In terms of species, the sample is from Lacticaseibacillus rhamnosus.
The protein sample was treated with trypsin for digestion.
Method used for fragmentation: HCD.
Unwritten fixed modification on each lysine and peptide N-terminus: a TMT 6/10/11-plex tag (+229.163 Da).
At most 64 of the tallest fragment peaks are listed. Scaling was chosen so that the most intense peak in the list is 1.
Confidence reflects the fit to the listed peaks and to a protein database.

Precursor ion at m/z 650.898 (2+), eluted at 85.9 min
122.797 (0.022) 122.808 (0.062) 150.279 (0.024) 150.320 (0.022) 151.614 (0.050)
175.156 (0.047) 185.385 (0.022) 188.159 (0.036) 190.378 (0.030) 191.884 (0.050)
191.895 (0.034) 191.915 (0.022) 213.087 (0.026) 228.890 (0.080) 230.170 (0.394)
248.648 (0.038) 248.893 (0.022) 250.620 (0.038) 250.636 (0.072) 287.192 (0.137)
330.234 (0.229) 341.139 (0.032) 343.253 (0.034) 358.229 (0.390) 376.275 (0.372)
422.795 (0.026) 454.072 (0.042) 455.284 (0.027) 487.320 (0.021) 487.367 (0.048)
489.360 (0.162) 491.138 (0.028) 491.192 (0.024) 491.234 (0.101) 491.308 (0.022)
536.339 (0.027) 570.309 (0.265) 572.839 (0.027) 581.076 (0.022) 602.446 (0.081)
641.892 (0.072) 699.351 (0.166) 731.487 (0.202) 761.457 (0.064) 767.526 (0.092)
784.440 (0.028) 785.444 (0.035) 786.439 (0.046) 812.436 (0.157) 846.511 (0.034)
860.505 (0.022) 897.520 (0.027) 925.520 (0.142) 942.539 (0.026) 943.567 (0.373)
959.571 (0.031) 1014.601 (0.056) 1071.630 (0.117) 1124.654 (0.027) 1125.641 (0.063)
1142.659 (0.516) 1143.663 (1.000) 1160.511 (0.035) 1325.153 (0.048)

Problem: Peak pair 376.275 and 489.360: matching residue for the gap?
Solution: Gap: 113.085 | Match: leucine or isoleucine (L/I) | Residue mass: 113.084

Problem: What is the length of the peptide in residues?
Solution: The peptide is 8 residues long.

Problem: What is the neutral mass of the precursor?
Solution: 1299.781 Da; that is (m/z − 1.00728) times 2.

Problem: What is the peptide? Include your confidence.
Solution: GAPDELLK (confidence 0.99)

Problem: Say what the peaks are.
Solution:
- internal-PD, 213.087
- tag ion, 230.170
- b1, 287.192
- a2, 330.234
- b2, 358.229
- y1, 376.275
- b3, 455.284
- y2, 489.360
- b4, 570.309
- y3, 602.446
- parent-H2O++, 641.892
- b5, 699.351
- y4, 731.487
- a6, 784.440
- b6, 812.436
- y5, 846.511
- a7, 897.520
- b7, 925.520
- y6, 943.567
- y7, 1014.601

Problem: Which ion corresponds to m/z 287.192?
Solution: The peak at m/z 287.192 is the ion b1, which here means the first residue (G), charge 1+.